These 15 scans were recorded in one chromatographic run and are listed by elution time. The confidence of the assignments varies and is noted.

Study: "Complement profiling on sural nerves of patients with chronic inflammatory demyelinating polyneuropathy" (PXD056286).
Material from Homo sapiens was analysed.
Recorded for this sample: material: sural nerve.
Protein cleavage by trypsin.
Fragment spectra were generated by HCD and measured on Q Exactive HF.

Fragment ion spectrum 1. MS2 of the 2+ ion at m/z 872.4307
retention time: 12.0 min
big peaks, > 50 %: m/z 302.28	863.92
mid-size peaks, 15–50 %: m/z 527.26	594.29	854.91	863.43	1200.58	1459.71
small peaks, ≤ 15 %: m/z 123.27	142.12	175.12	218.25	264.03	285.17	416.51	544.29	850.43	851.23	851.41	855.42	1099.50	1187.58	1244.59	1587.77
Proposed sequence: GARGSAGPP[Oxidation]GATGFP[Oxidation]GAAGR
Estimated confidence: 35%
Peaks accounted for: 175.12 -> y(1), 285.17 -> b(3), 527.26 -> b(13)^2, 544.29 -> y(6), 594.29 -> y(13)^2, 863.43 -> p-H2O^2, 863.92 -> p-NH3^2, 1187.58 -> y(13), 1200.58 -> b(14), 1244.59 -> y(14), 1459.71 -> y(17)

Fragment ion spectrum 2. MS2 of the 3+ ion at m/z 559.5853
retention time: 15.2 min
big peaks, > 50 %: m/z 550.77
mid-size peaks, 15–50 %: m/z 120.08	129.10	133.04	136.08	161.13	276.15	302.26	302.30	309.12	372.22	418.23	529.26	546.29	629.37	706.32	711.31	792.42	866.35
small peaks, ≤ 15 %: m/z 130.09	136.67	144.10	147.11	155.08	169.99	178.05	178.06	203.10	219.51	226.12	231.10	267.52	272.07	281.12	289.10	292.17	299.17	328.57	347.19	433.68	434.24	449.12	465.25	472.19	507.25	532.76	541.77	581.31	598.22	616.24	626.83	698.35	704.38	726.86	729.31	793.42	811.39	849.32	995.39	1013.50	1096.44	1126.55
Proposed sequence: not identified

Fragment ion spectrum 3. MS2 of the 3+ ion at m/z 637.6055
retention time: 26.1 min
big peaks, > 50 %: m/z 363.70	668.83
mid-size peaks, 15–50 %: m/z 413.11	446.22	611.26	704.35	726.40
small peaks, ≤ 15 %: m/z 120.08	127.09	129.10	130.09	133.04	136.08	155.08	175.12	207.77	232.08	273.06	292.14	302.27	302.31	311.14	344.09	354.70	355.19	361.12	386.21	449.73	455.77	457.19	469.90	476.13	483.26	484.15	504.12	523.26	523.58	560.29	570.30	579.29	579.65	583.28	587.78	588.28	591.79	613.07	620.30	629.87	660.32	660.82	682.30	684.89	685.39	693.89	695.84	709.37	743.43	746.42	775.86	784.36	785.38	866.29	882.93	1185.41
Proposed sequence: C[Pyro-carbamidomethyl]EAC[Carbamidomethyl]APGHFGDPSRPGGR
Estimated confidence: 75%
Peaks accounted for: 120.08 -> Imm-F, 127.09 -> int PG-CO, 133.04 -> Imm-C(cam), 155.08 -> int PG, 175.12 -> y(1), 232.08 -> int AC[Carbamidomethyl], 273.06 -> b(2), 292.14 -> int PGH, 344.09 -> b(3), 354.70 -> y(7)-H2O^2, 355.19 -> y(7)-NH3^2, 361.12 -> int EAC[Carbamidomethyl], 363.70 -> y(7)^2, 386.21 -> y(4), 449.73 -> y(9)^2, 457.19 -> int HFGD, 476.13 -> a(4), 504.12 -> b(4), 523.26 -> y(10)^2, 583.28 -> y(11)-NH3^2, 591.79 -> y(11)^2, 611.26 -> int PGHFGD, 620.30 -> y(12)^2, 660.32 -> y(13)-NH3^2, 660.82 -> y(13)-NH3^2 13C, 668.83 -> y(13)^2, 695.84 -> y(14)-NH3^2, 704.35 -> y(14)^2, 709.37 -> y(7)-NH3, 726.40 -> y(7), 775.86 -> y(15)-NH3^2, 784.36 -> y(15)^2, 866.29 -> b(8), 1185.41 -> b(11)

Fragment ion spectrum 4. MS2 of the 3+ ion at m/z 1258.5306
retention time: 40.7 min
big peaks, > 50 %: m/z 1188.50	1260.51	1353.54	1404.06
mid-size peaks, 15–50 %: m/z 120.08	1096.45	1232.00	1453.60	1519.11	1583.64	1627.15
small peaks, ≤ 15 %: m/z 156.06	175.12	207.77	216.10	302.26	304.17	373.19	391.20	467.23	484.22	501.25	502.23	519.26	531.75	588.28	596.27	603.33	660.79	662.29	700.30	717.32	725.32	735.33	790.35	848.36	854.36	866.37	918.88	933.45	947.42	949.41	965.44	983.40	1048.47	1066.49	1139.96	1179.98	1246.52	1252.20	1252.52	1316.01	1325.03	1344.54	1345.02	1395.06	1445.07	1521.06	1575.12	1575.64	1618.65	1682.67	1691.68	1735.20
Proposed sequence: VGFSQSEMVTGEGSPSPEEEEEEEEEGSGEGASGRR selected as M+2
Estimated confidence: 98%
Intensity explained: 89%
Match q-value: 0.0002
Taxon: Homo sapiens
Residues the ladder does not order: V1-F3, P17-E18, G27-E30, G31-R35
Peaks accounted for: 120.08 -> Imm-F, 175.12 -> y(1), 216.10 -> int SQ, 304.17 -> b(3), 373.19 -> b(4)-H2O, 391.20 -> b(4), 467.23 -> y(10)^2, 501.25 -> b(5)-H2O, 502.23 -> b(5)-NH3, 519.26 -> b(5), 531.75 -> y(11)^2, 588.28 -> b(6)-H2O, 596.27 -> y(12)^2, 603.33 -> y(6), 660.79 -> y(13)^2, 717.32 -> b(7)-H2O, 725.32 -> y(14)^2, 735.33 -> b(7), 848.36 -> b(8)-H2O, 854.36 -> y(16)^2, 866.37 -> b(8), 918.88 -> y(17)^2, 933.45 -> y(10), 947.42 -> b(9)-H2O, 965.44 -> b(9), 983.40 -> y(18)^2, 1048.47 -> b(10)-H2O, 1066.49 -> b(10), 1096.45 -> y(20)^2, 1139.96 -> y(21)^2, 1179.98 -> y(22)-NH3^2, 1188.50 -> y(22)^2, 1232.00 -> y(23)^2, 1252.20 -> p-NH3^3, 1260.51 -> y(24)^2, 1316.01 -> y(25)-H2O^2, 1325.03 -> y(25)^2, 1344.54 -> y(26)-H2O^2, 1345.02 -> y(26)-NH3^2, 1353.54 -> y(26)^2, 1395.06 -> y(27)-H2O^2, 1404.06 -> y(27)^2, 1445.07 -> y(28)-NH3^2, 1453.60 -> y(28)^2, 1519.11 -> y(29)^2, 1575.12 -> y(30)-NH3^2, 1583.64 -> y(30)^2, 1618.65 -> y(31)-NH3^2, 1627.15 -> y(31)^2, 1682.67 -> y(32)-NH3^2

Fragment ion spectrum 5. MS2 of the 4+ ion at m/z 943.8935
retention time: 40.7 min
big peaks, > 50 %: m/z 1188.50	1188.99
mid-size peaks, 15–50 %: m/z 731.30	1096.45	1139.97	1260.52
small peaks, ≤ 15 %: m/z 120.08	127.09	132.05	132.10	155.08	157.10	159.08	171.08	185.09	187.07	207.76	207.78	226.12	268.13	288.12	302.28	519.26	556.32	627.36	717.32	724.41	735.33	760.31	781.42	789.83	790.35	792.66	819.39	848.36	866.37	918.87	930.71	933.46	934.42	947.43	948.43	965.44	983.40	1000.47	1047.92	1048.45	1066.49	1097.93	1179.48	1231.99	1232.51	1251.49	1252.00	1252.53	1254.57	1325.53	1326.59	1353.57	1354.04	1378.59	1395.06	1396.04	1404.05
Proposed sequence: VGFSQSEMVTGEGSPSPEEEEEEEEEGSGEGASGRR selected as M+1
Estimated confidence: 90%
Intensity explained: 62%
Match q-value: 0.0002
Taxon: Homo sapiens
Residues the ladder does not order: V1-G2, F3-Q5, S6-E7, G11-E12, G27-R36
Peaks accounted for: 120.08 -> Imm-F, 157.10 -> b(2), 159.08 -> int TG, 185.09 -> int SP, 187.07 -> int GE, 288.12 -> int TGE, 519.26 -> b(5), 717.32 -> b(7)-H2O, 731.30 -> y(20)^3, 735.33 -> b(7), 760.31 -> y(21)^3, 789.83 -> y(15)^2, 792.66 -> y(22)^3, 848.36 -> b(8)-H2O, 866.37 -> b(8), 918.87 -> y(17)^2, 933.46 -> y(10), 947.43 -> b(9)-H2O, 948.43 -> b(9)-H2O 13C, 965.44 -> b(9), 983.40 -> y(18)^2, 1047.92 -> y(19)^2, 1066.49 -> b(10), 1096.45 -> y(20)^2, 1139.97 -> y(21)^2, 1179.48 -> y(22)-H2O^2, 1188.50 -> y(22)^2, 1231.99 -> y(23)^2, 1251.49 -> y(24)-H2O^2, 1252.00 -> y(24)-NH3^2, 1252.53 -> b(12), 1260.52 -> y(24)^2, 1353.57 -> y(26)^2, 1378.59 -> b(14)-H2O, 1395.06 -> y(27)-H2O^2, 1404.05 -> y(27)^2

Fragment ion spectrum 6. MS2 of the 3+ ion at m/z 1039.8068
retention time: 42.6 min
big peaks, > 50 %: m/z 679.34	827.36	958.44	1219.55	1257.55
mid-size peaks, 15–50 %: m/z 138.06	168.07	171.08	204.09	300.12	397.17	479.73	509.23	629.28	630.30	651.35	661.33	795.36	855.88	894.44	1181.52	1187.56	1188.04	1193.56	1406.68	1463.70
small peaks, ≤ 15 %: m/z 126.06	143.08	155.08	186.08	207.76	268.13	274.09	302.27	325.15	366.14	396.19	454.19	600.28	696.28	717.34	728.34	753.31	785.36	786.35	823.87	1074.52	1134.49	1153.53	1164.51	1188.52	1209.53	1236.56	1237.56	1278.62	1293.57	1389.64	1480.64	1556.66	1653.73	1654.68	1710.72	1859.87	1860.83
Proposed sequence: none found

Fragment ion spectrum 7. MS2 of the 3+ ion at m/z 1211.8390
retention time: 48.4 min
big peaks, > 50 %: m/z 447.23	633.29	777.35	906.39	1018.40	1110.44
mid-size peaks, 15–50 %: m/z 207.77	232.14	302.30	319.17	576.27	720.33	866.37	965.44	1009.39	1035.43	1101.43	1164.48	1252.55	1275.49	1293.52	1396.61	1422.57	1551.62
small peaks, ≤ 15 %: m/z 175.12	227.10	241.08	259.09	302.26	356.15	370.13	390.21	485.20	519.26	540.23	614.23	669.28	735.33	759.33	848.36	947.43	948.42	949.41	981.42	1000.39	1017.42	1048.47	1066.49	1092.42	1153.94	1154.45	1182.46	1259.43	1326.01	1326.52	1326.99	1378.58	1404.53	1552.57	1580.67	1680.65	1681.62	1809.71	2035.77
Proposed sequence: VGFSQSEMVTGEGSP[Oxidation]SPEEEEEEEEEGSGEGASGR selected as M+2
Estimated confidence: 90%
Intensity explained: 75%
Taxon: Homo sapiens
Residues the ladder does not order: V1-Q5, S6-E7, G11-E12, G13-S14, P15-S16, P17-E18
Peaks accounted for: 175.12 -> y(1), 227.10 -> int PE, 232.14 -> y(2), 241.08 -> int EE-H2O, 259.09 -> int EE, 319.17 -> y(3), 356.15 -> int PEE, 390.21 -> y(4), 447.23 -> y(5), 519.26 -> b(5), 576.27 -> y(6), 614.23 -> int PEEEE, 633.29 -> y(7), 720.33 -> y(8), 735.33 -> b(7), 759.33 -> y(9)-H2O, 777.35 -> y(9), 848.36 -> b(8)-H2O, 866.37 -> b(8), 906.39 -> y(10), 947.43 -> b(9)-H2O, 948.42 -> b(9)-NH3, 965.44 -> b(9), 1009.39 -> y(19)-H2O^2, 1017.42 -> y(11)-H2O, 1018.40 -> y(19)^2, 1035.43 -> y(11), 1048.47 -> b(10)-H2O, 1066.49 -> b(10), 1164.48 -> y(12), 1252.55 -> b(12), 1275.49 -> y(13)-H2O, 1293.52 -> y(13), 1378.58 -> b(14)-H2O, 1396.61 -> b(14), 1422.57 -> y(14), 1551.62 -> y(15), 1680.65 -> y(16), 1809.71 -> y(17), 2035.77 -> y(19)

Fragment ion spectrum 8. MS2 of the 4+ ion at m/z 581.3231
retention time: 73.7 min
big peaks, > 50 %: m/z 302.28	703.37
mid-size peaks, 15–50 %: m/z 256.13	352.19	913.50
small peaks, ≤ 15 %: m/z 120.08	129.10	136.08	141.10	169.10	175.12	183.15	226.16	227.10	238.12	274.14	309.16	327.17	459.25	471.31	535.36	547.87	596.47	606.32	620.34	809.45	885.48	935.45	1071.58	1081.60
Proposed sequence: SSVLC[Carbamidomethyl]PKLPVPASAPIPFFHR selected as M+2
Estimated confidence: 90%
Intensity explained: 56%
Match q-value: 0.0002
Taxon: Homo sapiens
Residues the ladder does not order: S1-V3, L4-L8, P9-V10, P11-A12, S13-A14, P15-I16, F19-H20
Peaks accounted for: 120.08 -> Imm-F, 141.10 -> int PA-CO, 169.10 -> int PA, 175.12 -> y(1), 226.16 -> int PK, 256.13 -> b(3)-H2O, 274.14 -> b(3), 327.17 -> int PASA, 352.19 -> y(5)^2, 459.25 -> y(3), 535.36 -> int PKLPV, 606.32 -> y(4), 620.34 -> y(11)^2, 703.37 -> y(5), 809.45 -> b(16)^2, 885.48 -> b(8), 913.50 -> y(7), 1071.58 -> y(9), 1081.60 -> b(10)

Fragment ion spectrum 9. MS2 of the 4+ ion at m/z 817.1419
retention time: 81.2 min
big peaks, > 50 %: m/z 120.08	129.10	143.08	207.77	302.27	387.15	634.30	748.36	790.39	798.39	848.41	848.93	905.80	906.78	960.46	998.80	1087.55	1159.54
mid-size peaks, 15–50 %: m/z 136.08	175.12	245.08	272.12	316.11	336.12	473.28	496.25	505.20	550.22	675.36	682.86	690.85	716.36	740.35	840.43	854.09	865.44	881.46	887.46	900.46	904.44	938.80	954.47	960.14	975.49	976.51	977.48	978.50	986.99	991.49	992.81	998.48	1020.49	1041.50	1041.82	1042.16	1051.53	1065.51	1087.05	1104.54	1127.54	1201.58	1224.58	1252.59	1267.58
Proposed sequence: AAEDYGVIKTDMFQTVDLFEGKDM[Oxidation]AAVQR selected as M+1
Estimated confidence: 80%
Peaks accounted for: 120.08 -> Imm-F, 136.08 -> Imm-Y, 143.08 -> b(2), 175.12 -> y(1), 272.12 -> b(3), 316.11 -> int AED, 336.12 -> int DYG, 387.15 -> b(4), 473.28 -> y(4), 496.25 -> y(9)^2, 550.22 -> b(5), 634.30 -> y(11)^2, 690.85 -> y(12)^2, 716.36 -> y(13)-CH4SO^2, 748.36 -> y(13)^2, 848.41 -> y(15)^2, 905.80 -> y(24)^3, 960.14 -> y(25)^3, 977.48 -> y(17)-NH3^2, 991.49 -> y(9), 998.48 -> y(26)^3, 1041.50 -> y(27)^3, 1127.54 -> y(20)-CH4SO^2, 1159.54 -> y(20)^2

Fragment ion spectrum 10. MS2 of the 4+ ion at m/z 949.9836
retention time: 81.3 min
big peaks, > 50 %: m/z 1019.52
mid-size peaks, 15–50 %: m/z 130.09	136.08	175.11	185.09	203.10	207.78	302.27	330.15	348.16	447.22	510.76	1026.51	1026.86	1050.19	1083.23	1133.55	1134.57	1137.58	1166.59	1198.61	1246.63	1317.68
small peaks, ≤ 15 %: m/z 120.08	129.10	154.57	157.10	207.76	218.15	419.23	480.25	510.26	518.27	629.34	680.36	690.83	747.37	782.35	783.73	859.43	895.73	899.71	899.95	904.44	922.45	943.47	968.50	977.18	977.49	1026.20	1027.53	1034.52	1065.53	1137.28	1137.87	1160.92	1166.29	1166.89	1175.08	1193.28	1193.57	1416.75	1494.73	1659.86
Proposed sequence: TTPSYVAFTDTERLIGDAAKNQVALNPQNTVFDAK selected as M+1
Estimated confidence: 40%
Competing matches: TTPSYVAFTDTERLIGDAAKN[Deamidated]QVALNPQNTVFDAK (prob. 30%); TTPSYVAFTDTERLIGDAAKNQ[Deamidated]VALNPQNTVFDAK (prob. 10%)
Peaks accounted for (best match): 120.08 -> Imm-F, 129.10 -> y(1)-H2O, 130.09 -> y(1)-NH3, 136.08 -> Imm-Y, 175.11 -> a(2), 185.09 -> b(2)-H2O, 203.10 -> b(2), 218.15 -> y(2), 330.15 -> int PSY-H2O, 348.16 -> int PSY, 419.23 -> int VAFT, 447.22 -> int PSYV, 480.25 -> y(4), 510.26 -> y(9)^2, 510.76 -> y(9)^2 13C, 680.36 -> y(6), 904.44 -> y(8)-H2O, 922.45 -> y(8), 943.47 -> y(26)^3, 977.18 -> y(27)^3, 1019.52 -> y(9), 1026.20 -> y(28)^3, 1133.55 -> y(10), 1198.61 -> y(33)^3, 1246.63 -> y(11), 1317.68 -> y(12), 1416.75 -> y(13)

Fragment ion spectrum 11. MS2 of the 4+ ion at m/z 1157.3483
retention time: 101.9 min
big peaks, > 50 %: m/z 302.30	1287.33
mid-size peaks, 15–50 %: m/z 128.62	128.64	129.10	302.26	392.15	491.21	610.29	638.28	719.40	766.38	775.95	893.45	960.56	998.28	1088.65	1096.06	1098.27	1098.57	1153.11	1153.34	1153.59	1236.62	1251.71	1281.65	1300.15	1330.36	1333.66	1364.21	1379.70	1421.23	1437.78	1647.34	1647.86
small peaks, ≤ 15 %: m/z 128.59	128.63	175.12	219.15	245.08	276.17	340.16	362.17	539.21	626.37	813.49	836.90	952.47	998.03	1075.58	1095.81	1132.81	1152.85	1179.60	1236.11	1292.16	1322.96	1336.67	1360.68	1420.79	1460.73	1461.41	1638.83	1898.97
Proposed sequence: VFDEFKPLVEEPQNLIKQNC[Carbamidomethyl]ELFEQLGEYKFQNALLVR selected as M+1
Estimated confidence: 25%
Competing matches: VFDEFKPLVEEPQNLIKQN[Deamidated]C[Carbamidomethyl]ELFEQLGEYKFQNALLVR (prob. 20%); VFDEFKPLVEEPQNLIKQNC[Carbamidomethyl]ELFEQ[Deamidated]LGEYKFQNALLVR (prob. 10%); VFDEFKPLVEEPQNLIKQ[Deamidated]NC[Carbamidomethyl]ELFEQLGEYKFQNALLVR (prob. 10%)
Peaks accounted for (best match): 175.12 -> y(1), 219.15 -> a(2), 245.08 -> int DE, 276.17 -> int FK, 340.16 -> int PQN, 362.17 -> b(3), 392.15 -> int FDE, 491.21 -> b(4), 539.21 -> int FDEF, 610.29 -> a(5), 626.37 -> y(10)^2, 638.28 -> b(5), 719.40 -> y(12)^2, 766.38 -> b(6), 775.95 -> y(13)^2, 813.49 -> y(7), 836.90 -> b(14)^2, 893.45 -> b(15)^2, 960.56 -> y(8), 1075.58 -> b(9), 1088.65 -> y(9), 1152.85 -> p-NH3^4, 1236.11 -> y(20)^2, 1236.62 -> y(20)^2 13C, 1251.71 -> y(10), 1287.33 -> y(32)^3, 1300.15 -> y(21)^2, 1333.66 -> b(11), 1364.21 -> y(22)^2, 1437.78 -> y(12), 1898.97 -> b(16)

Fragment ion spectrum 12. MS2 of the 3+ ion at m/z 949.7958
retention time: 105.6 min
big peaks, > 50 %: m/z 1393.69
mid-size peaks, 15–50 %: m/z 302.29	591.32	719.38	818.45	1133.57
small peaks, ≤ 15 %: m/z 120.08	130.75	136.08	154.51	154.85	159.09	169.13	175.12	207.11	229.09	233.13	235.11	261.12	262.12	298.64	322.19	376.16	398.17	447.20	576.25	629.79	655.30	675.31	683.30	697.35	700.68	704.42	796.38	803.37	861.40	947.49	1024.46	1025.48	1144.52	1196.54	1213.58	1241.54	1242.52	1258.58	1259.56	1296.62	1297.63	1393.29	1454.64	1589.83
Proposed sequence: AYYN[Deamidated]GISLFNNPVPYWEVQPATFR
Estimated confidence: 95%
Intensity explained: 76%
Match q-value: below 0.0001
Taxon: Homo sapiens
Residues the ladder does not order: A1-Y2, N4-I6, S7-N10, P12-V13, P20-T22
Peaks accounted for: 120.08 -> Imm-F, 136.08 -> Imm-Y, 159.09 -> Imm-W, 175.12 -> y(1), 207.11 -> a(2), 229.09 -> int NN, 233.13 -> int PY-CO, 235.11 -> b(2), 261.12 -> int PY, 322.19 -> y(2), 376.16 -> int FNN, 398.17 -> b(3), 447.20 -> int PYW, 591.32 -> y(5), 675.31 -> int PYWEV, 683.30 -> b(6), 697.35 -> y(11)^2, 719.38 -> y(6), 803.37 -> int PYWEVQ, 818.45 -> y(7), 947.49 -> y(8), 1133.57 -> y(9), 1144.52 -> b(10), 1241.54 -> b(11)-NH3, 1258.58 -> b(11), 1296.62 -> y(10), 1297.63 -> y(10) 13C, 1393.69 -> y(11)

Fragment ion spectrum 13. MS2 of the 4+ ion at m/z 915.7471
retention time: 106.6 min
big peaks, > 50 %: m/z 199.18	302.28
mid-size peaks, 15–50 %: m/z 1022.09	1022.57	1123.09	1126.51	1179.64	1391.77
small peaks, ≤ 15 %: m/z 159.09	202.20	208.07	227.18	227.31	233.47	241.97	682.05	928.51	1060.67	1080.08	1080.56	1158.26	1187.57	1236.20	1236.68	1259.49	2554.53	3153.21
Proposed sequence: LISGDSSSEPTLLLSDPTLVDKIQDRLDILFEK selected as M+2
Estimated confidence: 60%
Peaks accounted for: 199.18 -> a(2), 227.18 -> b(2), 1022.09 -> y(17)^2, 1123.09 -> y(19)^2, 1179.64 -> y(20)^2, 1187.57 -> b(12), 1236.20 -> y(21)^2, 1391.77 -> y(24)^2

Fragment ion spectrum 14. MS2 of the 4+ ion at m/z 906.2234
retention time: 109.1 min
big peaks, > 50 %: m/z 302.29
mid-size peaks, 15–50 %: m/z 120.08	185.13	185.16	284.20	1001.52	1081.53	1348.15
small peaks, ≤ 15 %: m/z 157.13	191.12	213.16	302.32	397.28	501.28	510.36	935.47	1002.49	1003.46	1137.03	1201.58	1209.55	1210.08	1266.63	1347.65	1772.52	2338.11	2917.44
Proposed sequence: ALVLIAFAQYLQ[Deamidated]QC[Carbamidomethyl]PFEDHVKLVNEVTEFAK
Estimated confidence: 50%
Competing matches: ALVLIAFAQYLQQ[Deamidated]C[Carbamidomethyl]PFEDHVKLVNEVTEFAK (prob. 40%)
Taxon: Homo sapiens
Peaks accounted for (best match): 120.08 -> Imm-F, 157.13 -> a(2), 185.13 -> b(2), 185.16 -> int LV-CO, 213.16 -> int LV, 284.20 -> b(3), 397.28 -> b(4), 510.36 -> b(5), 1001.52 -> y(17)^2, 1081.53 -> y(18)^2, 1201.58 -> y(20)-NH3^2, 1210.08 -> y(20)^2, 1266.63 -> y(21)^2, 1348.15 -> y(22)^2

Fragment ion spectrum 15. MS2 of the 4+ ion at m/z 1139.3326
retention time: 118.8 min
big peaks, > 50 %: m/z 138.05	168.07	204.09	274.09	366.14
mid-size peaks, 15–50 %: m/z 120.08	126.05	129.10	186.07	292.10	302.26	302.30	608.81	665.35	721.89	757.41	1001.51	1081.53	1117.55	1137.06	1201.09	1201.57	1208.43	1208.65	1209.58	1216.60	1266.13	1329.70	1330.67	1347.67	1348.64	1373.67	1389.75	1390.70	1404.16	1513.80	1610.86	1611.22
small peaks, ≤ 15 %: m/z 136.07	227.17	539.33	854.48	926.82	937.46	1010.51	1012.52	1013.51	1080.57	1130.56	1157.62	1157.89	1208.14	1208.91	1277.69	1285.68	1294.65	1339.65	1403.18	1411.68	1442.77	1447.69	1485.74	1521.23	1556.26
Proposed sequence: DLGEENFKALVLIAFAQYLQQC[Carbamidomethyl]PFEDHVKLVNEVTEFAK selected as M+1
Estimated confidence: 85%
Intensity explained: 35%
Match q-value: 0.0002
Taxon: Homo sapiens
Residues the ladder does not order: D1-L10, F15-A16, P23-V28, K29-V31, N32-K39
Peaks accounted for: 120.08 -> Imm-F, 129.10 -> y(1)-H2O, 136.07 -> Imm-Y, 608.81 -> b(11)^2, 665.35 -> b(12)^2, 721.89 -> b(13)^2, 757.41 -> b(14)^2, 937.46 -> y(8), 1001.51 -> y(17)^2, 1081.53 -> y(18)^2, 1117.55 -> b(10), 1137.06 -> y(19)-NH3^2, 1201.09 -> y(20)-NH3^2, 1209.58 -> y(20)^2, 1216.60 -> b(11), 1266.13 -> y(21)^2, 1277.69 -> y(11), 1329.70 -> b(12), 1347.67 -> y(22)^2, 1403.18 -> y(23)-NH3^2, 1411.68 -> y(23)^2, 1442.77 -> b(13), 1513.80 -> b(14), 1556.26 -> y(26)^2, 1610.86 -> y(14)-H2O